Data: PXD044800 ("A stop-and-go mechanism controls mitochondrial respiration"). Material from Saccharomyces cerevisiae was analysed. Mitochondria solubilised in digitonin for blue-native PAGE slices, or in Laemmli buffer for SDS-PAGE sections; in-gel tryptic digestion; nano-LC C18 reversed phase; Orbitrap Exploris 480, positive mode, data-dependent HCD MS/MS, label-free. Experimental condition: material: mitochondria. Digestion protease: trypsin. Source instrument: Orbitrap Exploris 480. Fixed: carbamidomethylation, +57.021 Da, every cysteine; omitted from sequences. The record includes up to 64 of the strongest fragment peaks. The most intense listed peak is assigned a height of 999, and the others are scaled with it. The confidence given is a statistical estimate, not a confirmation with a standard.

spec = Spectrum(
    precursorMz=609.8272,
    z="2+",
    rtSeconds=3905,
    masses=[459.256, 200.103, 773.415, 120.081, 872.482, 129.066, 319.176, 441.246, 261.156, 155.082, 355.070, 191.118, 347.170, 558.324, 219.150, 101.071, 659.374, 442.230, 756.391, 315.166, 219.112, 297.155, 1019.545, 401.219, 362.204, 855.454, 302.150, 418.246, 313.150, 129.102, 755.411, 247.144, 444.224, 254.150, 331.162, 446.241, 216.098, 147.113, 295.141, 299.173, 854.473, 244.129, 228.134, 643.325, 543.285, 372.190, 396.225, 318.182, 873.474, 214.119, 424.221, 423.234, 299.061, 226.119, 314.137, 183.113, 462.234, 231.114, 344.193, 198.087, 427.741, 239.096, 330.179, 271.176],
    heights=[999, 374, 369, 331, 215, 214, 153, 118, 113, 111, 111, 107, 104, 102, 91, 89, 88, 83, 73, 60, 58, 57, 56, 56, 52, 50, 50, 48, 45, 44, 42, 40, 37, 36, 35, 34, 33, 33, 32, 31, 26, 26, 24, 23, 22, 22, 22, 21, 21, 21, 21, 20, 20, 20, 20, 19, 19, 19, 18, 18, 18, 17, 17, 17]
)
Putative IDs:
* GAAFVNTVPTNK (0.99)
Modifications: none
Chemical formula: C54H87N15O17
Backbone bonds with an ion: 10 of 11
Protein: Large ribosomal subunit protein mL44 (MRPL3, P36516)
Location: 137-148
Taxon: Saccharomyces cerevisiae
Measured neutral mass: 1217.640 Da
Fragment ions: [(101.071, "a2"), (120.081, "imm(F)"), (129.066, "b2"), (129.102, "y1-H2O"), (147.113, "y1"), (191.118, "int AF-CO"), (198.087, "int NT-H2O"), (200.103, "b3"), (214.119, "int VN"), (216.098, "int NT"), (219.112, "int AF"), (219.150, "int FV-CO"), (244.129, "y2-NH3"), (247.144, "int FV"), (261.156, "y2"), (295.141, "int PTN-H2O"), (297.155, "int VNT-H2O"), (313.150, "int PTN"), (315.166, "int VNT"), (318.182, "int AFV"), (319.176, "a4"), (344.193, "y3-H2O"), (347.170, "b4"), (362.204, "y3"), (418.246, "a5"), (427.741, "y8-H2O^2+"), (441.246, "y4-H2O"), (442.230, "y4-NH3"), (446.241, "b5"), (459.256, "y4"), (462.234, "int FVNT"), (558.324, "y5"), (643.325, "b7-H2O"), (659.374, "y6"), (755.411, "y7-H2O"), (756.391, "y7-NH3"), (773.415, "y7"), (854.473, "y8-H2O"), (855.454, "y8-NH3"), (872.482, "y8"), (1019.545, "y9")]